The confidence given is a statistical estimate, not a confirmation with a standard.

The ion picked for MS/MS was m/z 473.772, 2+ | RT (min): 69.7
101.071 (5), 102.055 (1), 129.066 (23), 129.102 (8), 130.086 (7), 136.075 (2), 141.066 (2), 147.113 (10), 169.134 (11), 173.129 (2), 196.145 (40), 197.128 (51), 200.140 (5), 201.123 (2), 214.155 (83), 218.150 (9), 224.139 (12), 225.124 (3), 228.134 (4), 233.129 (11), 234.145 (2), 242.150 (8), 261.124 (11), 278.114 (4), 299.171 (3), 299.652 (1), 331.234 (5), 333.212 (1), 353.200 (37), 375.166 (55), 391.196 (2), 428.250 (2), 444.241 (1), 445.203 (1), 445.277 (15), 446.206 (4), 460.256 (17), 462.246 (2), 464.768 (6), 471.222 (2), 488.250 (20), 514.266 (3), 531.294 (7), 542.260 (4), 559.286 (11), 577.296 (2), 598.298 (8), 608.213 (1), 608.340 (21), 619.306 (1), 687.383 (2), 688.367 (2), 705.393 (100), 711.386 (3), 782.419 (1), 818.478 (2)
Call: QIPYNIAK (secure)
Mods: none; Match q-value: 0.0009; Observed mass: 945.529 Da
Fragment matches:
101.071 (5) [a1], 102.055 (1) [?], 129.066 (23) [?], 129.102 (8) [y1-H2O], 130.086 (7) [y1-NH3], 136.075 (2) [immonium Y], 141.066 (2) [?], 147.113 (10) [y1], 169.134 (11) [?], 173.129 (2) [?], 196.145 (40) [?], 197.128 (51) [?], 200.140 (5) [y2-H2O], 201.123 (2) [y2-NH3], 214.155 (83) [a2], 218.150 (9) [y2], 224.139 (12) [b2-H2O], 225.124 (3) [b2-NH3], 228.134 (4) [internal NI], 233.129 (11) [internal PY-CO], 234.145 (2) [?], 242.150 (8) [b2], 261.124 (11) [internal PY], 278.114 (4) [internal YN], 299.171 (3) [internal NIA], 299.652 (1) [?], 331.234 (5) [y3], 333.212 (1) [?], 353.200 (37) [y6++], 375.166 (55) [internal PYN], 391.196 (2) [internal YNI], 428.250 (2) [y4-NH3], 444.241 (1) [?], 445.203 (1) [?], 445.277 (15) [y4], 446.206 (4) [?], 460.256 (17) [?], 462.246 (2) [?], 464.768 (6) [precursor-H2O++], 471.222 (2) [?], 488.250 (20) [internal IPYN], 514.266 (3) [?], 531.294 (7) [?], 542.260 (4) [?], 559.286 (11) [internal PYNIA], 577.296 (2) [?], 598.298 (8) [b5-H2O], 608.213 (1) [?], 608.340 (21) [y5], 619.306 (1) [?], 687.383 (2) [?], 688.367 (2) [y6-NH3], 705.393 (100) [y6], 711.386 (3) [b6-H2O], 782.419 (1) [b7-H2O], 818.478 (2) [y7]

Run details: Taxonomy: Saccharomyces cerevisiae. Conditions of this sample: material: mitochondria. Proteolysis: trypsin. These spectra were measured on Orbitrap Exploris 480.